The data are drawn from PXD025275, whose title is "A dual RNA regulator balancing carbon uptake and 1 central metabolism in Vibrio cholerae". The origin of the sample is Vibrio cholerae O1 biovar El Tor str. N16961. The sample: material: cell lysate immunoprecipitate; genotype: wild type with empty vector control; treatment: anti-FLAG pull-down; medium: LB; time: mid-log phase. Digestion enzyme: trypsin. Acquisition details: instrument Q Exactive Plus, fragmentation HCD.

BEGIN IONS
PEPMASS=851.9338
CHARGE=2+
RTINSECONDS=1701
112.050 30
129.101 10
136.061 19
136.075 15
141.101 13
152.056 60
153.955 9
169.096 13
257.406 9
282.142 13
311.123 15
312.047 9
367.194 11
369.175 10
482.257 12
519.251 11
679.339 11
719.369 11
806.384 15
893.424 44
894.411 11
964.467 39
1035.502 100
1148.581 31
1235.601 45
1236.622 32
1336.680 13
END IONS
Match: PAPTTSIAASSSLSQER
How sure: 99%
PTMs: none; Chemical formula: C70H119N21O28; Monoisotopic mass: 1701.8533 Da; Matched intensity: 57%; Backbone bonds with an ion: 10 of 16; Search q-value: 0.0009; Protein match: Protein-glutamate methylesterase/protein-glutamine glutaminase 1 (cheB1, Q9KQD8); Protein positions: 144-160; Measured neutral mass: 1701.853 Da
Peak identities: 519.251 (y4) | 719.369 (y6) | 806.384 (y7) | 893.424 (y8) | 964.467 (y9) | 1035.502 (y10) | 1148.581 (y11) | 1235.601 (y12) | 1336.680 (y13) | 169.096 (b2) | 367.194 (b4) | 141.101 (a2)